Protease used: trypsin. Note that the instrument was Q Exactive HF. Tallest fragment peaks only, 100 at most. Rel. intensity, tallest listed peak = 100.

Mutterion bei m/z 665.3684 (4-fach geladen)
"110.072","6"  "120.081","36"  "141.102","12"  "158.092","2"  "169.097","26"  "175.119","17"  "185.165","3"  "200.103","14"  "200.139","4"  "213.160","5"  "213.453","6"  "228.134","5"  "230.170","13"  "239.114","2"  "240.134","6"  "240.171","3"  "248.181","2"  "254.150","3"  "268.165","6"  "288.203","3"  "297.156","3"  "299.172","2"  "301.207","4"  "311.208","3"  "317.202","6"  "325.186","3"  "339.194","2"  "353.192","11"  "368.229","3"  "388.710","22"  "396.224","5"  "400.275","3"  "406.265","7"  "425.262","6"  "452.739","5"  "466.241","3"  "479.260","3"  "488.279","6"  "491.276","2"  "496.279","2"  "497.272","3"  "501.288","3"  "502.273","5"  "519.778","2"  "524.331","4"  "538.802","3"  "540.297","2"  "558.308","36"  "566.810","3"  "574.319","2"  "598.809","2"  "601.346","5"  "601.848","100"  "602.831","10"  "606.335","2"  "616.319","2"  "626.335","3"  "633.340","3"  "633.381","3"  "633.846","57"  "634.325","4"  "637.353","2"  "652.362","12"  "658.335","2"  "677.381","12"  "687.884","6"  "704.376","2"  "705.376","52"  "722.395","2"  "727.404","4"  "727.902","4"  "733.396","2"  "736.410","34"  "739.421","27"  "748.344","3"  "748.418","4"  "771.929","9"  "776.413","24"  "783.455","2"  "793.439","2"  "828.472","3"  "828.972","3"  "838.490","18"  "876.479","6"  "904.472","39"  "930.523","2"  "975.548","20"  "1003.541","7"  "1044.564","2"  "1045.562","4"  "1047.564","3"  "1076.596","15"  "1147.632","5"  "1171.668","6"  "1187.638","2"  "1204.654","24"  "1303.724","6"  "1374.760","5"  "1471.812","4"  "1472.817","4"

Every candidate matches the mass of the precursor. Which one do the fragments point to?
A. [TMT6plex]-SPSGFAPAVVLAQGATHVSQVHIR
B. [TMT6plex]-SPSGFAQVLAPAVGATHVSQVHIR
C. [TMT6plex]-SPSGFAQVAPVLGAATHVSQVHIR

[TMT6plex]-SPSGFAQVLAPAVGATHVSQVHIR, choice B. For the b and y ions, the match counts are 19 for A, 30 for B and 20 for C.

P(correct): 0.99
Assigned peaks: {"H immonium": 110.07, "F immonium": 120.08, "AP-28 internal": 141.10, "y1-17": 158.09, "AP internal": 169.10, "y1": 175.12, "VL-28 internal": 185.17, "AQ internal": 200.10, "QV-28 internal": 200.14, "VL internal": 213.16, "QV internal": 228.13, "tag ion": 230.17, "TH internal": 239.11, "APA internal": 240.13, "PAV internal": 268.17, "y2": 288.20, "AQV internal": 299.17, "b1": 317.20, "PAVG internal": 325.19, "PAVGA internal": 396.22, "y3": 425.26, "y8(2+)": 488.28, "y14(3+)": 491.28, "PAVGAT internal": 497.27, "b3": 501.29, "y4": 524.33, "y9(2+)": 538.80, "b4-18": 540.30, "b4": 558.31, "y10(2+)": 574.32, "y11(2+)": 602.83, "y12(2+)": 652.36, "a5": 677.38, "y13(2+)": 687.88, "b5": 705.38, "y6-17": 722.40, "y14-18(2+)": 727.40, "y14-17(2+)": 727.90, "y14(2+)": 736.41, "y6": 739.42, "a6": 748.42, "y15(2+)": 771.93, "b6": 776.41, "y16(2+)": 828.47, "y16(2+) M+1": 828.97, "y7": 838.49, "a7": 876.48, "b7": 904.47, "y8": 975.55, "b8": 1003.54, "y9": 1076.60, "y10": 1147.63, "y11-17": 1187.64, "y11": 1204.65, "y12": 1303.72, "y13": 1374.76, "y14": 1471.81, "y14 M+1": 1472.82}